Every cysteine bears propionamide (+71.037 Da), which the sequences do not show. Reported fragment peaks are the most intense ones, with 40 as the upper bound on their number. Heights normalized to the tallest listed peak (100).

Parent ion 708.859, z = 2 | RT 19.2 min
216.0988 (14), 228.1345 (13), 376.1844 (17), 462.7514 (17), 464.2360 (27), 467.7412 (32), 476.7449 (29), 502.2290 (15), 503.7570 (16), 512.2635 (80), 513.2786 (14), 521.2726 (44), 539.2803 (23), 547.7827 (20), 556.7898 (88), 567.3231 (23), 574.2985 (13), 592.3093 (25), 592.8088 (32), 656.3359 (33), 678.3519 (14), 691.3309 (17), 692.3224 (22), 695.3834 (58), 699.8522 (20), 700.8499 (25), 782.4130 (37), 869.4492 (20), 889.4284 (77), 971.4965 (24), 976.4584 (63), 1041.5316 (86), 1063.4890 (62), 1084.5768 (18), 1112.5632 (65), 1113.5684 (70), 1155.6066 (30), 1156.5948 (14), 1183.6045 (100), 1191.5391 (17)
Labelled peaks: [(376.1844, "y4"), (567.3231, "b5"), (695.3834, "b6"), (782.4130, "b7"), (869.4492, "b8"), (1041.5316, "b10"), (521.2726, "b10 2+"), (1112.5632, "b11"), (556.7898, "b11 2+"), (1183.6045, "b12"), (592.3093, "b12 2+"), (656.3359, "b13 2+"), (216.0988, "y2-H2O"), (678.3519, "b6-NH3"), (476.7449, "b9-H2O 2+"), (512.2635, "b10-H2O 2+"), (547.7827, "b11-H2O 2+"), (1084.5768, "a11"), (1155.6066, "a12"), (699.8522, "parent-H2O 2+"), (592.8088, "b12 2+ isotope"), (1113.5684, "b11 isotope")]
Sequences that fit: {"LRAPEQSSTAAAQS": "99%"}
Modified residues: none; Formula: C57H97N19O23; Calculated monoisotopic mass: 1415.7005 Da; Backbone bonds with an ion: 8 of 13; Source protein: CaM kinase-like vesicle-associated protein (CAMKV, Q8NCB2); Taxon: Homo sapiens; Measured neutral mass: 1415.703 Da; Residues whose order the peaks leave open: L1-E5, T9-A10

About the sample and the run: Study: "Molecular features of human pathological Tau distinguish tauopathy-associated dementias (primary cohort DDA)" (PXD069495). The sample comes from Homo sapiens. Sample details: material: cerebral cortex; clinical group: chronic traumatic encephalopathy; extract: sarkosyl-insoluble fraction. The digest was prepared with trypsin. Instrument used: timsTOF Pro.